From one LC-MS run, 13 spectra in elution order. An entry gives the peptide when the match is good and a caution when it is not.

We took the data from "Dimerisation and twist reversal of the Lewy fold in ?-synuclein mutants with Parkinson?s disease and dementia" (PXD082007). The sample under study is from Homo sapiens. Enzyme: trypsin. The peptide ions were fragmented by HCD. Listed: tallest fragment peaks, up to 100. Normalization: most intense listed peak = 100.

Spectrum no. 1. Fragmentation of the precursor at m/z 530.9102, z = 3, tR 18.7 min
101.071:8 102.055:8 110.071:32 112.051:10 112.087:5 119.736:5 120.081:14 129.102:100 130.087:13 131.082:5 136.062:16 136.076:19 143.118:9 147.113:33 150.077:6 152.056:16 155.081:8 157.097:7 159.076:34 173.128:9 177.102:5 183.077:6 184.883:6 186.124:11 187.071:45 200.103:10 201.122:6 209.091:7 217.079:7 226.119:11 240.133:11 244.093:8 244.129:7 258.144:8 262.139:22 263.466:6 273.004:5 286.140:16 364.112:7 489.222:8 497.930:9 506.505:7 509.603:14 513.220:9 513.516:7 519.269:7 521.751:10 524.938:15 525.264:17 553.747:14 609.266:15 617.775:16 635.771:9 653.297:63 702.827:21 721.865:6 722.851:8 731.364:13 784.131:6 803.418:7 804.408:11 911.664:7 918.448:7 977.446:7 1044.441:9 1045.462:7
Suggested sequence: DAVAQEGQC[+57.0215]RVDDK
Conf.: 0.99
Not ruled out: none
Calculated monoisotopic mass: 1589.7104 Da
Error: -1.0 ppm
Termini: one end was not made by the enzyme
Ion assignments: {"immonium Q": 101.071, "immonium E": 102.055, "immonium R-NH3": 112.087, "y1-H2O+": 129.102, "y1-NH3+": 130.087, "y1+": 147.113, "a2+": 159.076, "b2+": 187.071, "y2-H2O+": 244.129, "a3+": 258.144, "y2+": 262.139, "b3+": 286.140, "y8++": 489.222, "y9++": 553.747, "y10-NH3++": 609.266, "y10++": 617.775, "y11++": 653.297, "y12++": 702.827, "y8+": 977.446}

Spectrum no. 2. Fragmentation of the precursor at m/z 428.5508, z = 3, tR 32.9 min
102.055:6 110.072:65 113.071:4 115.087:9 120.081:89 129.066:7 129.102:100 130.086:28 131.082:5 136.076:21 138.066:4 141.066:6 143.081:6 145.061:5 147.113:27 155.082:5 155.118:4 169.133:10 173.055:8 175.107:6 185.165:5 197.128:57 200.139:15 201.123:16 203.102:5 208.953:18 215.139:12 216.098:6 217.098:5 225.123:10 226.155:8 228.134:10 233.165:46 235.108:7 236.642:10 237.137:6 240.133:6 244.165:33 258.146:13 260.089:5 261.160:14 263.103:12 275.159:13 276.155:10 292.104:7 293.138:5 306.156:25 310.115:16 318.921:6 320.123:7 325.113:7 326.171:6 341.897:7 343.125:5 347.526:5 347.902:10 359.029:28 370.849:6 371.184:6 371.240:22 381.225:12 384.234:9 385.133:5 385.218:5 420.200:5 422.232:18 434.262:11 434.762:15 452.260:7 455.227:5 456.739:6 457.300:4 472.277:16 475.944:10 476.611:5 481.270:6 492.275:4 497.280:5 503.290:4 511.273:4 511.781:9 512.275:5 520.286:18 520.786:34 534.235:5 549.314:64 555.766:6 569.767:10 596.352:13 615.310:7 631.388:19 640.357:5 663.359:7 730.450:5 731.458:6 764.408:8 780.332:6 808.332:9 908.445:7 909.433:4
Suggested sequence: IFDGSTNPAHPK
Conf.: 0.99
Not ruled out: none
Calculated monoisotopic mass: 1282.6306 Da
Error: -0.0 ppm
Termini: one end was not made by the enzyme
Ion assignments: {"immonium H": 110.072, "immonium F": 120.081, "y1-H2O+": 129.102, "y1-NH3+": 130.086, "y1+": 147.113, "y2-H2O+": 226.155, "a2+": 233.165, "y2+": 244.165, "internal DGS": 260.089, "b2+": 261.160, "y5++": 275.159, "internal PAH": 306.156, "internal FDG": 320.123, "y3+": 381.225, "internal NPAH": 420.200, "y4+": 452.260, "y5+": 549.314, "y6+": 663.359, "y7+": 764.408}

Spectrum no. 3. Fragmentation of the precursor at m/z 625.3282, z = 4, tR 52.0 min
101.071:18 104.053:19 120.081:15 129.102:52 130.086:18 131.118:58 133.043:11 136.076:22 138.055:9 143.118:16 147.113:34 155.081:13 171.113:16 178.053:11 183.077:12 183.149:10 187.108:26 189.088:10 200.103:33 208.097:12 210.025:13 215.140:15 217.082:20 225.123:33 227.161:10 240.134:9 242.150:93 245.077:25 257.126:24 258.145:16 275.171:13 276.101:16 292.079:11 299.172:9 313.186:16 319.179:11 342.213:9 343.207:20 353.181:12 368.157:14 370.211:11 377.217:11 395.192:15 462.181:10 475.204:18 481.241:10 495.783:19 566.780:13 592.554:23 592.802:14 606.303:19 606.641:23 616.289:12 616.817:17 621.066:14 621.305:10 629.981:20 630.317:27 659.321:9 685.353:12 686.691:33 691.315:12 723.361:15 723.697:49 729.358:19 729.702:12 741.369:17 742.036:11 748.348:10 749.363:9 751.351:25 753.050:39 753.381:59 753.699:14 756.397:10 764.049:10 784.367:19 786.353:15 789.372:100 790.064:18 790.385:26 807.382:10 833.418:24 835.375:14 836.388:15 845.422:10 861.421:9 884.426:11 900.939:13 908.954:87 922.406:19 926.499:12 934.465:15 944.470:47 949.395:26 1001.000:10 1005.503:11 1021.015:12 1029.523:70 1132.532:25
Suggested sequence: LQAQGLAPSERSKPLSSGTGEEQK
Conf.: 0.99
Not ruled out: none
Calculated monoisotopic mass: 2497.2772 Da
Error: +2.6 ppm
Termini: one end was not made by the enzyme
Ion assignments: {"immonium Q": 101.071, "y1-H2O+": 129.102, "y1-NH3+": 130.086, "y1+": 147.113, "b2-NH3+": 225.123, "b2+": 242.150, "y2-NH3+": 258.145, "y2+": 275.171, "internal QGL": 299.172, "b3+": 313.186, "b5-NH3+": 481.241, "y11++": 566.780, "y17+++": 606.303, "y17+++ isotope": 606.641, "precursor-NH3++++": 621.066, "y18+++": 629.981, "y18+++ isotope": 630.317, "y20+++": 686.691, "y6+": 691.315, "b22+++": 742.036, "y7+": 748.348, "y22+++": 753.050, "y22+++ isotope": 753.381, "y8+": 835.375, "y17++": 908.954, "y9+": 922.406, "y18++": 944.470, "y19++": 1001.000, "y20-NH3++": 1021.015, "y20++": 1029.523, "y11+": 1132.532}

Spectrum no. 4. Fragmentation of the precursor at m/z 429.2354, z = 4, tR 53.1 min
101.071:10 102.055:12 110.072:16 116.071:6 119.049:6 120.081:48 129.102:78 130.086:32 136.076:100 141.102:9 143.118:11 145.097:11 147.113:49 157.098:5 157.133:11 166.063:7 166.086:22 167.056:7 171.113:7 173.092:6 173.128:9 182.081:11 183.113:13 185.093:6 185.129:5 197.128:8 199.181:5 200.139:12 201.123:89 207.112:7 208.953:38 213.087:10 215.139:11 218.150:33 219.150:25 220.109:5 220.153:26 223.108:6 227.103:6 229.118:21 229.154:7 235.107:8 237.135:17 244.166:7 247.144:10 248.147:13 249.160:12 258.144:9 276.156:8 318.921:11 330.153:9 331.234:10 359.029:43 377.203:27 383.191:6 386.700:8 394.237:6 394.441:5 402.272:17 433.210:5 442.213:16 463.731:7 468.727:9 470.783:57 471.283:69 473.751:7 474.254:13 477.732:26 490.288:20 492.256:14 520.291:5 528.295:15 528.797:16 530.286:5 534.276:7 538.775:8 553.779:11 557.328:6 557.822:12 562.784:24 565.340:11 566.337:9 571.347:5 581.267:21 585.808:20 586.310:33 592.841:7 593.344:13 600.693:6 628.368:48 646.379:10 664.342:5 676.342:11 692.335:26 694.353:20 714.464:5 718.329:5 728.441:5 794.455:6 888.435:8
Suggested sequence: VHTTRC[+57.0215]QALGVITEK isolated at M+1
Conf.: 0.99
Not ruled out: none
Calculated monoisotopic mass: 1711.9039 Da
Ion assignments: {"immonium Q": 101.071, "immonium E": 102.055, "immonium H": 110.072, "y1-H2O+": 129.102, "y1-NH3+": 130.086, "y1+": 147.113, "b2+": 237.135, "y2-H2O+": 258.144, "y2+": 276.156, "y3+": 377.203, "b7-H2O++": 433.210, "b7++": 442.213, "b8-H2O++": 468.727, "y9-H2O++": 470.783, "y9-H2O++ isotope": 471.283, "b8++": 477.732, "y4+": 490.288, "b9++": 534.276, "b10-H2O++": 553.779, "b10++": 562.784, "y5-H2O+": 571.347, "y6-H2O+": 628.368, "y6+": 646.379}

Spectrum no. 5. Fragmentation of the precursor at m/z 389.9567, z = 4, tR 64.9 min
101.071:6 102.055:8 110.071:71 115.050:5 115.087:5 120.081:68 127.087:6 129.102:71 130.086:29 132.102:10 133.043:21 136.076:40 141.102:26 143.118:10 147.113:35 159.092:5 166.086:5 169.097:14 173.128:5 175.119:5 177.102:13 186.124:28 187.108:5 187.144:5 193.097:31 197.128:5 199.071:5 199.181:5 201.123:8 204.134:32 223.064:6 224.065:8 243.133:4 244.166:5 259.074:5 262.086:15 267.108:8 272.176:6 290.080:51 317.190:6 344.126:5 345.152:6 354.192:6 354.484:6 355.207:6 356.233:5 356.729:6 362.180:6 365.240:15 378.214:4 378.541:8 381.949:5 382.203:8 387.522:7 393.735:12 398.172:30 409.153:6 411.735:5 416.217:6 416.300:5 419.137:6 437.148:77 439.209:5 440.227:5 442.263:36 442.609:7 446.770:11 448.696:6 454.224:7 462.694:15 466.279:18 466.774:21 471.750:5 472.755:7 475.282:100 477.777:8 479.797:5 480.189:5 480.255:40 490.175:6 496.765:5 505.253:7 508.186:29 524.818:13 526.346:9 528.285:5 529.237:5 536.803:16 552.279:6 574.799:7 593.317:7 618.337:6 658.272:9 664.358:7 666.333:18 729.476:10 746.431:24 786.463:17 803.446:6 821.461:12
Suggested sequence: C[+57.0215]EFAVGYQRLKGK isolated at M+1
Conf.: 0.99
Not ruled out: none
Calculated monoisotopic mass: 1554.7977 Da
Ion assignments: {"immonium Q": 101.071, "immonium E": 102.055, "immonium F": 120.081, "y1-H2O+": 129.102, "y1-NH3+": 130.086, "a1+": 133.043, "immonium Y": 136.076, "y1+": 147.113, "y2-H2O+": 186.124, "y2-NH3+": 187.108, "y2+": 204.134, "a2+": 262.086, "b2+": 290.080, "y8+++": 317.190, "y6-NH3++": 356.729, "y6++": 365.240, "a3+": 409.153, "b3-H2O+": 419.137, "b3+": 437.148, "y7++": 446.770, "y8-NH3++": 466.774, "y8++": 475.282, "a4+": 480.189, "b4-H2O+": 490.175, "internal GYQR": 505.253, "b4+": 508.186, "y9++": 524.818, "internal QRLK": 526.346, "y6+": 729.476}

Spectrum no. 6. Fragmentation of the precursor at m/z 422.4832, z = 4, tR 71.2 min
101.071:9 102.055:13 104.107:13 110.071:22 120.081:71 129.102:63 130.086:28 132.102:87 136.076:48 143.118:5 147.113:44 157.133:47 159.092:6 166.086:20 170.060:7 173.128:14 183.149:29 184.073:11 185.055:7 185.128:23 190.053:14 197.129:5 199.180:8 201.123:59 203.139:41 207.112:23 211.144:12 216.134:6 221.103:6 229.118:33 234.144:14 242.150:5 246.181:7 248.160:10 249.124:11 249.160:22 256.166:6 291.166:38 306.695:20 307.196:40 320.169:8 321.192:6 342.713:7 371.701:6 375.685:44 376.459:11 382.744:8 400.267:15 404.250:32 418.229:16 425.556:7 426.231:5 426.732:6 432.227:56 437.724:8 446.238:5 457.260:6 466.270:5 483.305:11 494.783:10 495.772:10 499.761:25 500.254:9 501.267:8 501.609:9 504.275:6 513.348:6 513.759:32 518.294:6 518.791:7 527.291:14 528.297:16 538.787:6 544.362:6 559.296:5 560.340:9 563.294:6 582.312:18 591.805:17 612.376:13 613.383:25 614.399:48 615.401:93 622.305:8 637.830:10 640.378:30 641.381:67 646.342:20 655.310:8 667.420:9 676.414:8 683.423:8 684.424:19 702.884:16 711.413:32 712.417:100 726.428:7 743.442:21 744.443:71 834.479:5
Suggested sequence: AERQHQLYVGVLGSK isolated at M+2
Conf.: 0.99
Not ruled out: none
Calculated monoisotopic mass: 1683.9057 Da
Ion assignments: {"immonium Q": 101.071, "immonium E": 102.055, "immonium H": 110.071, "y1-H2O+": 129.102, "y1-NH3+": 130.086, "immonium Y": 136.076, "y1+": 147.113, "y2-H2O+": 216.134, "y2+": 234.144, "y3+": 291.166, "b6++": 375.685, "y4+": 404.250, "b7++": 432.227, "b8++": 513.759, "y6+": 560.340, "b9++": 563.294, "b10++": 591.805, "b5+": 622.305}

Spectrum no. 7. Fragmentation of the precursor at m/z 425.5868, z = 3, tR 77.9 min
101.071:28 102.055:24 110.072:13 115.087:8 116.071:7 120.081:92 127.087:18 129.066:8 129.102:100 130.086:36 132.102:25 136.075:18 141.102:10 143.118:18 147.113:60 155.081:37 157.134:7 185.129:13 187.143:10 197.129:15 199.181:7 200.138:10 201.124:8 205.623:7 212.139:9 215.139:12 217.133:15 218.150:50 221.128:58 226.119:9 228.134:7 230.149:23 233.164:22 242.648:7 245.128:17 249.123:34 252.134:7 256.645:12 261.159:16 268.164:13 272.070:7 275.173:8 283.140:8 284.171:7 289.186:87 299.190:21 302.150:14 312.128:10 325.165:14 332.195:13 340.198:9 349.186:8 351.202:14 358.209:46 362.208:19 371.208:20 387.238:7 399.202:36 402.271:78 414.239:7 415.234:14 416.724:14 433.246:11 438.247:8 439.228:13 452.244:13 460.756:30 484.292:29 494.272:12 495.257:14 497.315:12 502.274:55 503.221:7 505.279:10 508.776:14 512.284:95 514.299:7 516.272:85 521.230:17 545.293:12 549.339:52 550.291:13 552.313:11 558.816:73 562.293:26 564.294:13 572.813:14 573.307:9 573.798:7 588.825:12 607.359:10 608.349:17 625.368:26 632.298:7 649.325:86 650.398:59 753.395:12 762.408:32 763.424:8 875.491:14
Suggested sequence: TKQPGITFIAAK
Conf.: 0.99
Not ruled out: none
Calculated monoisotopic mass: 1273.7394 Da
Error: -0.7 ppm
Termini: one end was not made by the enzyme
Ion assignments: {"immonium Q": 101.071, "immonium F": 120.081, "y1-H2O+": 129.102, "y1-NH3+": 130.086, "y1+": 147.113, "y2-H2O+": 200.138, "y2-NH3+": 201.124, "b2-H2O+": 212.139, "y2+": 218.150, "b4++": 228.134, "b2+": 230.149, "b5++": 256.645, "internal PGI": 268.164, "y5++": 275.173, "internal QPG": 283.140, "y3+": 289.186, "internal FIA": 332.195, "b3-H2O+": 340.198, "b3+": 358.209, "internal ITF": 362.208, "y4+": 402.271, "internal TFIA": 433.246, "b5-H2O+": 494.272, "b5-NH3+": 495.257, "b5+": 512.284, "y10-H2O++": 514.299, "y5+": 549.339, "b6-H2O+": 607.359, "b6+": 625.368}

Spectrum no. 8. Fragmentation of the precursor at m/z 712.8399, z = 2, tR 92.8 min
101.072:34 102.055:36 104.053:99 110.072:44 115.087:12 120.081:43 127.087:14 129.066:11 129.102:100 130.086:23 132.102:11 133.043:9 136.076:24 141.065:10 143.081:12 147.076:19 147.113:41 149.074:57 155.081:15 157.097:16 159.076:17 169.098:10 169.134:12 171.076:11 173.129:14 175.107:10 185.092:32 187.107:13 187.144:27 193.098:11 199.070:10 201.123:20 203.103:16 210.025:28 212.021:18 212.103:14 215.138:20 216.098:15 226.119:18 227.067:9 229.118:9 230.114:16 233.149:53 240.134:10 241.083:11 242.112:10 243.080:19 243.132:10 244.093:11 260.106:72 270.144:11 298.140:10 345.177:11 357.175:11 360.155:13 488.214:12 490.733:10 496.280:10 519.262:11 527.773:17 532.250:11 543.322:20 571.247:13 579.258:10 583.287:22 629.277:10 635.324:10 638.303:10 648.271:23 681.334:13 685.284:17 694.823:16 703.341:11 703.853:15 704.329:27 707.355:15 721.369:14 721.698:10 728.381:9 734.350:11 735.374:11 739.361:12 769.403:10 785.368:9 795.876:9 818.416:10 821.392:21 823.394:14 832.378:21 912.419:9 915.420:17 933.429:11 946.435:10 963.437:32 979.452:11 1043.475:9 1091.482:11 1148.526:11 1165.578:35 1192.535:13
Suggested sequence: MQTDKPFDQTTI
Conf.: 0.99
Not ruled out: none
Calculated monoisotopic mass: 1423.6653 Da
Error: -0.1 ppm
Termini: one end was not made by the enzyme
Ion assignments: {"immonium Q": 101.072, "immonium M": 104.053, "immonium F": 120.081, "y1+": 132.102, "y2-H2O+": 215.138, "y2+": 233.149, "b2-NH3+": 243.080, "b2+": 260.106, "internal TDK": 345.177, "internal PFD": 360.155, "internal PFDQ": 488.214, "y10++": 583.287, "y11-H2O++": 638.303, "precursor-NH3++": 704.329, "y7+": 821.392, "b8+": 963.437, "b9+": 1091.482, "y10-NH3+": 1148.526, "y10+": 1165.578, "b10+": 1192.535}

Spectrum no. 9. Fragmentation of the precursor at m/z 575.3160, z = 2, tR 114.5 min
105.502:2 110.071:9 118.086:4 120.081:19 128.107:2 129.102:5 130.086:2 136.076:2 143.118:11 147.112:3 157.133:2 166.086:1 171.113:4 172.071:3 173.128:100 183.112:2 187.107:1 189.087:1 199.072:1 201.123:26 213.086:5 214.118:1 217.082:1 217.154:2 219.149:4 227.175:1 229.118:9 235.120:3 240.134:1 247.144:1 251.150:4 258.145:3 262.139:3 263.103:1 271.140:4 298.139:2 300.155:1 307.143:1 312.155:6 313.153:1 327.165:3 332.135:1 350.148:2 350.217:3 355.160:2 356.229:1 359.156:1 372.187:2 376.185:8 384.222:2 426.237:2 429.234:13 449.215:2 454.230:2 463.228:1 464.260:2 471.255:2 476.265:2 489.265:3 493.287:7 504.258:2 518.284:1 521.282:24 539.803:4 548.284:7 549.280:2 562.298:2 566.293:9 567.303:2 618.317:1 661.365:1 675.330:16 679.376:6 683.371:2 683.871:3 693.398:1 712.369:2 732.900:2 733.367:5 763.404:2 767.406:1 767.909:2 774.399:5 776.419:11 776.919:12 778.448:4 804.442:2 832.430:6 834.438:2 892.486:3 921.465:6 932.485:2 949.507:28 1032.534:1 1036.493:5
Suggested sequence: SLGNVIHPDVV
Conf.: 0.99
Not ruled out: none
Calculated monoisotopic mass: 1148.6190 Da
Error: -1.3 ppm
Termini: one end was not made by the enzyme
Ion assignments: {"immonium H": 110.071, "y1+": 118.086, "internal LG-CO": 143.118, "internal LG": 171.113, "internal GN": 172.071, "a2+": 173.128, "b2-H2O+": 183.112, "b2+": 201.123, "internal PD": 213.086, "internal NV": 214.118, "y2+": 217.154, "internal HP": 235.120, "b3-H2O+": 240.134, "internal IH": 251.150, "b3+": 258.145, "internal GNV": 271.140, "internal PDV": 312.155, "internal HPD": 350.148, "internal VIH": 350.217, "b4-NH3+": 355.160, "b4+": 372.187, "internal LGNV": 384.222, "y4+": 429.234, "internal HPDV": 449.215, "b5-NH3+": 454.230, "internal IHPD": 463.228, "internal NVIH": 464.260, "b5+": 471.255, "y5-H2O+": 548.284, "y5+": 566.293, "y6-H2O+": 661.365, "y6+": 679.376, "y7+": 778.448, "y8+": 892.486, "y9-NH3+": 932.485, "y9+": 949.507}

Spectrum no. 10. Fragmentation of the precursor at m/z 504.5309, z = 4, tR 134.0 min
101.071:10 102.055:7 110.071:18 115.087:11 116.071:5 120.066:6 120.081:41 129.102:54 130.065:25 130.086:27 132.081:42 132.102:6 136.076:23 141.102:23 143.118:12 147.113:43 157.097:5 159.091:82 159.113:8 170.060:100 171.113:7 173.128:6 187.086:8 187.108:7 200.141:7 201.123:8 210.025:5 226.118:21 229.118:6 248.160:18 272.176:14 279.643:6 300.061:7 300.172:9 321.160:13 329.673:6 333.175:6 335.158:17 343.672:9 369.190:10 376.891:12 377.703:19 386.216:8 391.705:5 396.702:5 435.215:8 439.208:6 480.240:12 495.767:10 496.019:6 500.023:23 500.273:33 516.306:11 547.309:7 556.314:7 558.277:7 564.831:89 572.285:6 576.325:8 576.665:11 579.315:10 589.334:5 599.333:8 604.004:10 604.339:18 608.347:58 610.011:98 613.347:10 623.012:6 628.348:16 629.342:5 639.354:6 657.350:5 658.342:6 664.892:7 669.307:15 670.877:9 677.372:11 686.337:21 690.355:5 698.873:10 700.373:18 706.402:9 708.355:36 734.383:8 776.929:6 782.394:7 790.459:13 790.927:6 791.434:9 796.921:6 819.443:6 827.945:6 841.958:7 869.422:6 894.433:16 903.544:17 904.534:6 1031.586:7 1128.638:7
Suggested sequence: WTRNQLSPQLLRC[+57.0215]LTK isolated at M+1
Conf.: 0.99
Not ruled out: none
Calculated monoisotopic mass: 2013.0942 Da
Ion assignments: {"immonium Q": 101.071, "y2-NH3++": 116.071, "y1-H2O+": 129.102, "y1-NH3+": 130.086, "y1+": 147.113, "immonium W": 159.091, "internal LS-CO": 173.128, "internal LS": 201.123, "internal PQ": 226.118, "y2+": 248.160, "b4++": 279.643, "b5-NH3++": 335.158, "b5++": 343.672, "y9+++": 376.891, "b6-NH3++": 391.705, "b7-NH3++": 435.215, "precursor-NH3++++": 500.023, "precursor-NH3++++ isotope": 500.273, "y8++": 516.306, "y9-NH3++": 556.314, "b4+": 558.277, "y9++": 564.831, "y14+++": 576.325, "y10++": 608.347, "y15+++": 610.011, "a5+": 658.342, "y11++": 664.892, "b5-NH3+": 669.307, "y5+": 677.372, "b5+": 686.337, "y13-H2O++": 776.929, "b6-NH3+": 782.394, "y6+": 790.459, "b7-NH3+": 869.422, "y7+": 903.544}

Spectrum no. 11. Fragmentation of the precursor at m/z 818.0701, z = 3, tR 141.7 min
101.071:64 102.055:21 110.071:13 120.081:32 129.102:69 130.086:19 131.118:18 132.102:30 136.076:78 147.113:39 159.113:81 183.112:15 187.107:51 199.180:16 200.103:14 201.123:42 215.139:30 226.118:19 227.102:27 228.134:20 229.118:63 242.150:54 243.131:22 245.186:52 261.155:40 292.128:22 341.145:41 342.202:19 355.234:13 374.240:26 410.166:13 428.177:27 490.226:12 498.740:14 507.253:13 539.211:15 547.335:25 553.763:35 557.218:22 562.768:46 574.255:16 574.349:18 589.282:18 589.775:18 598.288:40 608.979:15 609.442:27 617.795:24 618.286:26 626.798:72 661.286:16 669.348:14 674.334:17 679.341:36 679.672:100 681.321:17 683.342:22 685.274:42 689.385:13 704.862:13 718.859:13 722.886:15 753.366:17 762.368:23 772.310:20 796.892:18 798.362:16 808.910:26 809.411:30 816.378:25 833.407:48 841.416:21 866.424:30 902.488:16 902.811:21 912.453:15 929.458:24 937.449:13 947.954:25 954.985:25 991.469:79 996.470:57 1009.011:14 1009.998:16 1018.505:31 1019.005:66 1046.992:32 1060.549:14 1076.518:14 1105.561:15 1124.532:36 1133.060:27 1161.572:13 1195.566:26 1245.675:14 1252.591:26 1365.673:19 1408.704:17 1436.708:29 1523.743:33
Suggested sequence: QFMRQAAYQAGLASPENSEQLI
Conf.: 0.99
Not ruled out: none
Calculated monoisotopic mass: 2451.1853 Da
Error: +1.3 ppm
Termini: one end was not made by the enzyme
Ion assignments: {"a1+": 101.071, "immonium E": 102.055, "immonium F": 120.081, "y1+": 132.102, "immonium Y": 136.076, "internal AGL": 242.150, "y2+": 245.186, "internal PEN": 341.145, "y3-H2O+": 355.234, "internal SPEN": 428.177, "b8-NH3++": 490.226, "b8++": 498.740, "b9-H2O++": 553.763, "internal PENSE": 557.218, "b9++": 562.768, "b10-H2O++": 589.282, "b10-NH3++": 589.775, "b10++": 598.288, "b11-H2O++": 617.795, "b11-NH3++": 618.286, "b11++": 626.798, "b12-H2O++": 674.334, "b12++": 683.342, "internal PENSEQ": 685.274, "b13++": 718.859, "b14-H2O++": 753.366, "b6+": 762.368, "b7-NH3+": 816.378, "b7+": 833.407, "b16-H2O++": 866.424, "y8+": 929.458, "b8+": 996.470, "b9+": 1124.532, "b10+": 1195.566, "b11+": 1252.591, "b12+": 1365.673, "b13+": 1436.708, "b14+": 1523.743}

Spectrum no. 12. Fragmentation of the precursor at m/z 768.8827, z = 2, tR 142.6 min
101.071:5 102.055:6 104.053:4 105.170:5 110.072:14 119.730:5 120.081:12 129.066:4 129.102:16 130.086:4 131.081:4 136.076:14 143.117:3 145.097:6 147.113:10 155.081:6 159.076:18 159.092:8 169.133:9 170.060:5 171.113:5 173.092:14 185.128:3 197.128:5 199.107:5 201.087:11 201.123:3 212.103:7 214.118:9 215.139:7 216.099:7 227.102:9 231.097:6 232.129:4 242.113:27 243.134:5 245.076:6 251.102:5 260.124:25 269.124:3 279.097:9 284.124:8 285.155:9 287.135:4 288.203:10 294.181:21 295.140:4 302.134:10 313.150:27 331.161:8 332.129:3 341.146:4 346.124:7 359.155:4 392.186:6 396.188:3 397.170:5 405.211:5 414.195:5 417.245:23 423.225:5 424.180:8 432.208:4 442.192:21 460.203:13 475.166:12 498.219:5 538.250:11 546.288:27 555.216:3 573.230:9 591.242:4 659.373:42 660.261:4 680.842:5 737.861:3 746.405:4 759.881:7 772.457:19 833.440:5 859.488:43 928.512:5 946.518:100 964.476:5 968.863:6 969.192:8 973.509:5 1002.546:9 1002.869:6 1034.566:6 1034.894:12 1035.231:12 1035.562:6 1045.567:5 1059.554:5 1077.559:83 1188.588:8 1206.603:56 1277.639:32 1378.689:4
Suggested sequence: TGTAEMSSILEERI
Conf.: 0.99
Not ruled out: none
Calculated monoisotopic mass: 1535.7501 Da
Error: +0.5 ppm
Termini: one end was not made by the enzyme
Ion assignments: {"immonium E": 102.055, "immonium M": 104.053, "a2+": 131.081, "internal TA-CO": 145.097, "internal TA-H2O": 155.081, "b2+": 159.076, "internal TA": 173.092, "internal AE": 201.087, "internal SI": 201.123, "internal LE-CO": 215.139, "a3+": 232.129, "b3-H2O+": 242.113, "internal LE": 243.134, "b3+": 260.124, "internal TAE-H2O": 284.124, "y2+": 288.203, "internal TAE": 302.134, "b4-H2O+": 313.150, "b4+": 331.161, "internal AEM": 332.129, "internal GTAE": 359.155, "y3+": 417.245, "a5+": 432.208, "b5-H2O+": 442.192, "b5+": 460.203, "y4+": 546.288, "b6-H2O+": 573.230, "b6+": 591.242, "y5+": 659.373, "b7-H2O+": 660.261, "y12-H2O++": 680.842, "precursor-H2O++": 759.881, "y6+": 772.457, "y7+": 859.488, "y8-H2O+": 928.512, "y8+": 946.518, "y9-H2O+": 1059.554, "y9+": 1077.559, "y10-H2O+": 1188.588, "y10+": 1206.603, "y11+": 1277.639, "y12+": 1378.689}

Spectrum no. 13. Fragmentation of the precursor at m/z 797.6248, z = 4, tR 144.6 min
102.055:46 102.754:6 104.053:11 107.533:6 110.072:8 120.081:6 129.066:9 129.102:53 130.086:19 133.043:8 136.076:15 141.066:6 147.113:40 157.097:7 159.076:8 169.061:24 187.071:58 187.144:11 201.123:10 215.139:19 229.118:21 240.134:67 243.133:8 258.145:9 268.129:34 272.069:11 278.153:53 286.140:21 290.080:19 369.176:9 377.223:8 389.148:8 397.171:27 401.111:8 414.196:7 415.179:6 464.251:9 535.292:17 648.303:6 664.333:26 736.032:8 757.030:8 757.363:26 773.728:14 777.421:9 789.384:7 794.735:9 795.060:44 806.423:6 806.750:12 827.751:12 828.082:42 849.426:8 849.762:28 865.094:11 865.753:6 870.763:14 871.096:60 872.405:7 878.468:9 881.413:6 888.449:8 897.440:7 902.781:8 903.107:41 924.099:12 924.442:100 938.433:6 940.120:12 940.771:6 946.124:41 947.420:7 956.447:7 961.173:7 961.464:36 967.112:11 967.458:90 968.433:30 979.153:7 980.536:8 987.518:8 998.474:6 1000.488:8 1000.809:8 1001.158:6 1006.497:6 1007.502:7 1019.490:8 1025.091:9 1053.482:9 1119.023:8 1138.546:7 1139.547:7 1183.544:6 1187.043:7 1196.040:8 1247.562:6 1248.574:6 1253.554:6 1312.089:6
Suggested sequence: EGVEC[+57.0215]EVINM[+15.9949]RTIRPMDMETIEASVMK isolated at M+3
Conf.: 0.40
Not ruled out: EGVEC[+57.0215]EVINMRTIRPM[+15.9949]DMETIEASVMK isolated at M+3, probability 0.30; EGVEC[+57.0215]EVIN[+0.9840]MRTIRPM[+15.9949]DMETIEASVMK isolated at M+2, probability 0.10; EGVEC[+57.0215]EVINMRTIRP[+15.9949]MDMETIEASVMK isolated at M+3, probability 0.10
Ion assignments (first sequence): {"a1+": 102.055, "immonium M": 104.053, "y1-H2O+": 129.102, "y1-NH3+": 130.086, "immonium C(cam)": 133.043, "y1+": 147.113, "a2+": 159.076, "b2-H2O+": 169.061, "b2+": 187.071, "a3+": 258.145, "b3-H2O+": 268.129, "y2+": 278.153, "b3+": 286.140, "y3+": 377.223, "internal VEC[+57.0215]": 389.148, "b4-H2O+": 397.171, "b4+": 415.179, "y4+": 464.251, "y5+": 535.292, "y6+": 664.333, "y19+++": 757.030, "y19+++ isotope": 757.363, "y7+": 777.421, "y20+++": 794.735, "y21+++": 827.751, "y21+++ isotope": 828.082, "y22+++": 870.763, "y22+++ isotope": 871.096, "y8+": 878.468, "y23+++": 924.099, "y24+++": 967.112, "y9+": 1007.502, "y10+": 1138.546, "y10+ isotope": 1139.547, "b20-NH3++": 1196.040, "y11+": 1253.554}